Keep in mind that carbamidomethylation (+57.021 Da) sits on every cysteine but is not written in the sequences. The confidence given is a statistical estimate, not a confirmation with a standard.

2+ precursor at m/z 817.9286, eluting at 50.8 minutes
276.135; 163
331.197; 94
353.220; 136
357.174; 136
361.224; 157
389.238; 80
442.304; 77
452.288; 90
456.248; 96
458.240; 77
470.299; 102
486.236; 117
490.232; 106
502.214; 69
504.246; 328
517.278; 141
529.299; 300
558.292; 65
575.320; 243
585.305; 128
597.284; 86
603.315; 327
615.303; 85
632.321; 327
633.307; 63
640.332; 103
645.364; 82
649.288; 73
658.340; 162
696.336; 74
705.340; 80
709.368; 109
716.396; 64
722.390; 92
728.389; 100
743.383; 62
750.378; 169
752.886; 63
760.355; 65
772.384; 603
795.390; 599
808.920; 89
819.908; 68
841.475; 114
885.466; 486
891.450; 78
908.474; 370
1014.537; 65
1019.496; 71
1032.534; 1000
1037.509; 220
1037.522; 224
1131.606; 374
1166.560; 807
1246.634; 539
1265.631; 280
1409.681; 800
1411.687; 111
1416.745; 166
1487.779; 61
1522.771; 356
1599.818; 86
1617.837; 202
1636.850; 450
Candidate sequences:
- FAGLDVFINEPTPSK: 99%
Formula: C76H115N17O23 | Theoretical neutral mass: 1633.8352 Da | Mass error: +4.6 ppm | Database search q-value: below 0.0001
Fragment assignments:
276.135  b_3
331.197  y_3
486.236  b_5-H2O
504.246  b_5
529.299  y_5
575.320  a_6
585.305  b_6-H2O
603.315  b_6
615.303  y_11-NH3^2
640.332  y_6-H2O
658.340  y_6
722.390  a_7
750.378  b_7
772.384  y_7
808.920  parent-H2O^2
885.466  y_8
1032.534  y_9
1131.606  y_10
1246.634  y_11
1416.745  y_13
1487.779  y_14
Probable co-eluting peptide: IIGSVEELYNEIEK, 2+, precursor 818.43. Ions: y_3 389.238, b_5 470.299, y_5 632.321, y_6 795.390, y_7 908.474, y_8 1037.522, y_9 1166.560, y_10 1265.631, y_12 1409.681, y_13 1522.771

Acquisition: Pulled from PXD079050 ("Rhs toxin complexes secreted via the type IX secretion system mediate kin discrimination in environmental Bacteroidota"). Organism of origin: Chryseobacterium nematophagum. The proteins had been digested by trypsin. Acquisition was done on timsTOF HT.